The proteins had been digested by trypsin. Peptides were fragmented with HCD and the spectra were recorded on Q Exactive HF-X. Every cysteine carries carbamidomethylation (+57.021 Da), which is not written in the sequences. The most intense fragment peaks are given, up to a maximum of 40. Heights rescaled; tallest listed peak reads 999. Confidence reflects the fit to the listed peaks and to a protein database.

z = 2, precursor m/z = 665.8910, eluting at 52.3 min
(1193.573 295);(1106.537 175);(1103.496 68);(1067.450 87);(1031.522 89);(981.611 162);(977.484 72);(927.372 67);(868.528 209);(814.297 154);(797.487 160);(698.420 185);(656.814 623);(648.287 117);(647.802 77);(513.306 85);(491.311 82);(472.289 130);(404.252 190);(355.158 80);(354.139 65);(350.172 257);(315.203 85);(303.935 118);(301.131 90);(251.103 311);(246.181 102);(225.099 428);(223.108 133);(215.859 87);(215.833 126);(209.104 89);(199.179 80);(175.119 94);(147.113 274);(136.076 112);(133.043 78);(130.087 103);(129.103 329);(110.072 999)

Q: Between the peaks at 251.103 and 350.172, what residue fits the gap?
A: The separation is 99.069, consistent with valine (V) at residue mass 99.068.

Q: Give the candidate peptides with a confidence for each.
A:
#1 SYVLAVGKPTPAK (99%)

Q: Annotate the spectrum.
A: y1-H2O (129.103) | y1-NH3 (130.087) | immonium Y (136.076) | y1 (147.113) | a2 (223.108) | b2 (251.103) | y3 (315.203) | b3 (350.172) | y10++ (491.311) | y5 (513.306) | y7 (698.420) | y8 (797.487) | y9 (868.528) | y10 (981.611)
Likely interfering peptide: HSEMEEAIGTVK [z=2] - b2 (225.099) | y2 (246.181) | b3 (354.139) | y4 (404.252) | y10 (1106.537) | y11 (1193.573)